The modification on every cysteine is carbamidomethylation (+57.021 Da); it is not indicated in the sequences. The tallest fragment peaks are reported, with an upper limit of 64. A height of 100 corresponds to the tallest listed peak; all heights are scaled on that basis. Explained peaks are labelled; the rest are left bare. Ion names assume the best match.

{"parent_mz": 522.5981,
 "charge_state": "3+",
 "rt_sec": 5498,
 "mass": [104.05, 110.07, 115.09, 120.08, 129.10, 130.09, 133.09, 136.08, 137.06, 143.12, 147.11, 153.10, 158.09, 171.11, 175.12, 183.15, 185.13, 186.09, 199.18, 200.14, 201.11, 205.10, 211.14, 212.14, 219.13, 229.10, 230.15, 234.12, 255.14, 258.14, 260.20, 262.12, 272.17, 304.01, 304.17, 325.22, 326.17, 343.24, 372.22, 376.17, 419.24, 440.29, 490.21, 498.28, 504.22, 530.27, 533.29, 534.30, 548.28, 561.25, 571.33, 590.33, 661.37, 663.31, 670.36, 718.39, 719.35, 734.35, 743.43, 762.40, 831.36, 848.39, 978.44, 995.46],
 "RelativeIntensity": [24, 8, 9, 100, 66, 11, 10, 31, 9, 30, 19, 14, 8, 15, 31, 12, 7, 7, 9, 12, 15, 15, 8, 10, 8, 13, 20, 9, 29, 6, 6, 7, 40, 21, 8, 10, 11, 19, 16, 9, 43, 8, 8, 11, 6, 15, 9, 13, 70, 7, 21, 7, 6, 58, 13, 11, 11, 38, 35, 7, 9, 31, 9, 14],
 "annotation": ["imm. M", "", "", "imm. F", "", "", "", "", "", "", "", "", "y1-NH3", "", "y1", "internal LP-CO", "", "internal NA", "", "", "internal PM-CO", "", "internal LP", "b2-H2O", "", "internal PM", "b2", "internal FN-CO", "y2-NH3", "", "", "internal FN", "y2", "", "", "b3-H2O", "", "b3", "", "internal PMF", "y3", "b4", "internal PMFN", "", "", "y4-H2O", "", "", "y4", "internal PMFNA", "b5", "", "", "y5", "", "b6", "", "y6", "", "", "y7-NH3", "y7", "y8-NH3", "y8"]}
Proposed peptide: TKLPMFNADEFPR (confidence 0.98)
Calculated monoisotopic mass: 1564.7708 Da | Precursor error: +1.1 ppm | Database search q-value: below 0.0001 | Source protein: Beta sliding clamp (dnaN, A0AAI8QI88) | Location: 104-116

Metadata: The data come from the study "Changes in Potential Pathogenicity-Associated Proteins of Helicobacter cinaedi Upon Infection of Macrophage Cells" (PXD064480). In terms of species, the sample is from Helicobacter cinaedi CCUG 18818 = ATCC BAA-847. Experimental condition: strain: ATCC BAA-847. Proteins were subjected to digestion with trypsin. The measurements were made on Q Exactive HF.